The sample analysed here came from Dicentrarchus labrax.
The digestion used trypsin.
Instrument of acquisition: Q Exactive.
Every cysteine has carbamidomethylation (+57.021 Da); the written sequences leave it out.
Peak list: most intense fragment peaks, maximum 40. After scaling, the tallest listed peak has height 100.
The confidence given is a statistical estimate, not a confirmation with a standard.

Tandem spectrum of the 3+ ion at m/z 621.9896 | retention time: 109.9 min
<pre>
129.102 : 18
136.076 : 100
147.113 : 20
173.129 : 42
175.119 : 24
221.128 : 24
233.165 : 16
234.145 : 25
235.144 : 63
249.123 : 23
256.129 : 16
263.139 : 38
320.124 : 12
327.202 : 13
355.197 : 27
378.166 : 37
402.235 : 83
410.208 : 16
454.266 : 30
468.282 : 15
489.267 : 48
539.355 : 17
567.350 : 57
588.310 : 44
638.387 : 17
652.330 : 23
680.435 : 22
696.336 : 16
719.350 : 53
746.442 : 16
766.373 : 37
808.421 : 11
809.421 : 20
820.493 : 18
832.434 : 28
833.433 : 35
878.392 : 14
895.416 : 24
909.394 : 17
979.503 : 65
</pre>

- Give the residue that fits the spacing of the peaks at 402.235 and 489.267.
  The observed gap, 87.032, agrees with the residue mass of serine (S), 87.032.

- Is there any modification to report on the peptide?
  No, nothing to report.

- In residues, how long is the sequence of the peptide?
  Peptide length = 18 residues.

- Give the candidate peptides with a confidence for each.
  LPSGLVIASMENYSPASK, 0.99

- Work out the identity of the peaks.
  147.11 is y(1) | 234.15 is y(2) | 402.24 is y(4) | 489.27 is y(5) | 652.33 is y(6) | 766.37 is y(7) | 895.42 is y(8) | 355.20 is b(4) | 468.28 is b(5) | 567.35 is b(6) | 680.44 is b(7) | 129.10 is y(1)-H2O | 878.39 is y(8)-NH3 | 820.49 is b(9)-H2O | 327.20 is a(4) | 539.36 is a(6) | 256.13 is int SPA | 454.27 is int PSGLV | 136.08 is Imm-Y

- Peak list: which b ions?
  b4, b5, b6 and b7.